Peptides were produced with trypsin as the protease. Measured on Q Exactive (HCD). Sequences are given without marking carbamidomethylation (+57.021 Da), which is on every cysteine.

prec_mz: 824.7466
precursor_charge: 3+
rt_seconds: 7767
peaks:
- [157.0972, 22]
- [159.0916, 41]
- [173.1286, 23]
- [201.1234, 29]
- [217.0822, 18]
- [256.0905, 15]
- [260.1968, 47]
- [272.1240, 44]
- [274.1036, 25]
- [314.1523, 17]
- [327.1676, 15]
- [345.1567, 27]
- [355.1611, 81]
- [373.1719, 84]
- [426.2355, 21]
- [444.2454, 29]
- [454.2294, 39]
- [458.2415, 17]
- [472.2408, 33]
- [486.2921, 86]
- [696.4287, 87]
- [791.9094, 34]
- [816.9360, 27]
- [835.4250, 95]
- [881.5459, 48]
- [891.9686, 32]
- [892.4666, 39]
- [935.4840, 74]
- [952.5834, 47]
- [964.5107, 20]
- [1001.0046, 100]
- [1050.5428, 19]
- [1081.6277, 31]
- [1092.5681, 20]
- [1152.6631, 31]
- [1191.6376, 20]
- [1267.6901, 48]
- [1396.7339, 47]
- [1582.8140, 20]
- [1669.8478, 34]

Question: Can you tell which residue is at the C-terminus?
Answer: Lysine [K].

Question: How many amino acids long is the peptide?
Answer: 23 amino acid residues.

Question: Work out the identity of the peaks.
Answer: 157.0972 -> b2; 159.0916 -> imm(W); 173.1286 -> internal TV-CO; 201.1234 -> internal TV; 217.0822 -> internal DT; 256.0905 -> internal GDT-H2O; 260.1968 -> y2; 272.1240 -> b3; 274.1036 -> internal GDT; 355.1611 -> b4-H2O; 373.1719 -> b4; 444.2454 -> a5; 454.2294 -> b5-H2O; 472.2408 -> b5; 486.2921 -> y4; 696.4287 -> y6; 791.9094 -> y14++; 835.4250 -> y15++; 881.5459 -> y8; 891.9686 -> y16++; 892.4666 -> y16++ isotope; 935.4840 -> y17++; 952.5834 -> y9; 1001.0046 -> y18++; 1050.5428 -> y19++; 1081.6277 -> y10; 1152.6631 -> y11; 1267.6901 -> y12; 1396.7339 -> y13; 1582.8140 -> y14; 1669.8478 -> y15

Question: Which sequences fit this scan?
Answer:
* VGDTVMSISWEDAEAGKPLPEIK: 99%

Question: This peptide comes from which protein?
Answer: Large ribosomal subunit protein uL2 (rplB, O66434), residues 128 to 150.